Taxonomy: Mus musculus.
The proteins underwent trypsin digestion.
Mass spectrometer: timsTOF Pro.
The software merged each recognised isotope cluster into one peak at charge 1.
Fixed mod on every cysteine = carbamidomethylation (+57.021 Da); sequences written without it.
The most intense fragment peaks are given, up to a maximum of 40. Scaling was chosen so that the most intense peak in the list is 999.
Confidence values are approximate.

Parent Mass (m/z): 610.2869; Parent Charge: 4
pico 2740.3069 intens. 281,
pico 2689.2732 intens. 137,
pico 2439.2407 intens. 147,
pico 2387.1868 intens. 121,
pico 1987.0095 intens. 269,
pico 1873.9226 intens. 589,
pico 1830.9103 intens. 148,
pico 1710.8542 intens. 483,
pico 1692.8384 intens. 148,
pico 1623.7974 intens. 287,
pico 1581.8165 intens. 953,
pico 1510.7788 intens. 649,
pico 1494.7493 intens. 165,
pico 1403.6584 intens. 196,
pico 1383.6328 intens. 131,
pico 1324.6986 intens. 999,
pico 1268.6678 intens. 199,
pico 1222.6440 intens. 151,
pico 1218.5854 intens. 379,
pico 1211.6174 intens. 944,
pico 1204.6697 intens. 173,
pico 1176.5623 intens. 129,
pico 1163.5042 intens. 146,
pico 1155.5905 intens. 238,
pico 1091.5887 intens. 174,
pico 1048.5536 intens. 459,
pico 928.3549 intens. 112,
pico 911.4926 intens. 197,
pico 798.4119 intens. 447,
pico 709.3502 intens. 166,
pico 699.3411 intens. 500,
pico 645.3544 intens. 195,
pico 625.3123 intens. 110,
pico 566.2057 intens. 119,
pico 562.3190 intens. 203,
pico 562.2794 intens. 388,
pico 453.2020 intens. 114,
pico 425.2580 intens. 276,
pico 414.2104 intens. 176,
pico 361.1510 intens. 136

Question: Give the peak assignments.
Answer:
| m/z | ion |
|---|---|
| 562.2794 | y5 |
| 699.3411 | y6 +H |
| 798.4119 | y7 +V |
| 911.4926 | y8 +L |
| 1048.5536 | y9 +H |
| 1211.6174 | y10 +Y |
| 1324.6986 | y11 +L |
| 1510.7788 | y12 +W |
| 1581.8165 | y13 +A |
| 1710.8542 | y14 +E |
| 1873.9226 | y15 +Y |
| 625.3123 | y15+++ |
| 1987.0095 | y16 +L |
| 928.3549 | b8 |
| 1692.8384 | y14-H2O |
| 361.1510 | internal-SCL |
| 414.2104 | internal-LYH |

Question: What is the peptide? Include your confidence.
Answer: GM(ox)SCLYEAWLYHLVHGEQTK, confident, 99%

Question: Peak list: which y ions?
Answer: y5, y6, y7, y8, y9, y10, y11, y12, y13, y14, y15 and y16.